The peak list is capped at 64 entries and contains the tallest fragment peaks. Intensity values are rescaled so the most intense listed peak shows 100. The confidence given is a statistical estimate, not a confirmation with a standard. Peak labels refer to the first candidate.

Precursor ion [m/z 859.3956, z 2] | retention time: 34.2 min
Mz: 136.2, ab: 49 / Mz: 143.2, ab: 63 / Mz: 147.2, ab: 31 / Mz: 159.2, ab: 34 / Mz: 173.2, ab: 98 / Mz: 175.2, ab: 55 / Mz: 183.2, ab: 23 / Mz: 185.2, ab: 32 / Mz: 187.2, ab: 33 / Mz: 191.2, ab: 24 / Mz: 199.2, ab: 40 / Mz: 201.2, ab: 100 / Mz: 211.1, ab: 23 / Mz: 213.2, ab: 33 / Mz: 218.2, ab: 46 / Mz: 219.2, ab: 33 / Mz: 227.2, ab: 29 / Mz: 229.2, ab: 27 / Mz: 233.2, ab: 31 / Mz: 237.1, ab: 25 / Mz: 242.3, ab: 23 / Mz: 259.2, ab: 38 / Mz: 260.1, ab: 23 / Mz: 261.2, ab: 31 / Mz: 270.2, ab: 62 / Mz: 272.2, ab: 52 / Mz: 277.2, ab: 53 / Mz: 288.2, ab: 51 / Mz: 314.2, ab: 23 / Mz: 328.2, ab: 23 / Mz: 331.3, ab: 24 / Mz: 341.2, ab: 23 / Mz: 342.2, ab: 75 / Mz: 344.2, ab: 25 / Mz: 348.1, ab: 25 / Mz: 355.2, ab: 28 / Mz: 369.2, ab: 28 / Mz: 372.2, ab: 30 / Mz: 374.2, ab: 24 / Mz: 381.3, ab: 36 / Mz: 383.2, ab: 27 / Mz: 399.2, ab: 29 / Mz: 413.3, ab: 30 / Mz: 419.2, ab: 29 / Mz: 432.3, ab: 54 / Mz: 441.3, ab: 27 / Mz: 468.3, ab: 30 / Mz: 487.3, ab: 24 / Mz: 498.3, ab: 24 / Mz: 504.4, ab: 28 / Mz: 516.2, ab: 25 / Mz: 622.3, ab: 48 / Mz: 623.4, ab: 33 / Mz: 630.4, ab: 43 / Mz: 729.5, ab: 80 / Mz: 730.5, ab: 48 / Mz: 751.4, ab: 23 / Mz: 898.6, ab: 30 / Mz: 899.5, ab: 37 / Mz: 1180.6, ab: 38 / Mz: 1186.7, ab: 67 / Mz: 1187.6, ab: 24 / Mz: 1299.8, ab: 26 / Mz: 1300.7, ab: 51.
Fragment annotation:
ion	m/z
imm Y	136.2
a2	173.2
y1	175.2
b2-H2O	183.2
b2	201.2
b3-H2O or y2-H2O	270.2
y2 or b3	288.2
b4	419.2
b5-NH3	516.2
y5	622.3
y6	751.4
y7	898.6
y11	1299.8
Ranked matches: {"SLSMNGTEFEGNYLR": "almost certain, 99%"}
Formula: C73H112N20O26S
Monoisotopic mass: 1716.7777 Da
Matched intensity: 26%
Bond coverage: 6 of 14
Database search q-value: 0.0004
Protein: RNA-binding protein 34 (411091, A0A7M7GAT6)
Protein positions: 432-446
Protein's organism: Apis mellifera
Neutral mass: 1716.777 Da
Termini: one end was not made by the enzyme
Order not fixed by the main ion series: S1-L2, S3-M4, N5-E8, G11-L14

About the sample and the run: This one is from Apis mellifera. Sample details: material: hemocytes; extract: cell-surface tryptic shaving peptides. Digestion protease: trypsin. Acquisition details: instrument Orbitrap Exploris 240, fragmentation HCD. Low-resolution MS/MS; allow 0.5 m/z on fragment masses.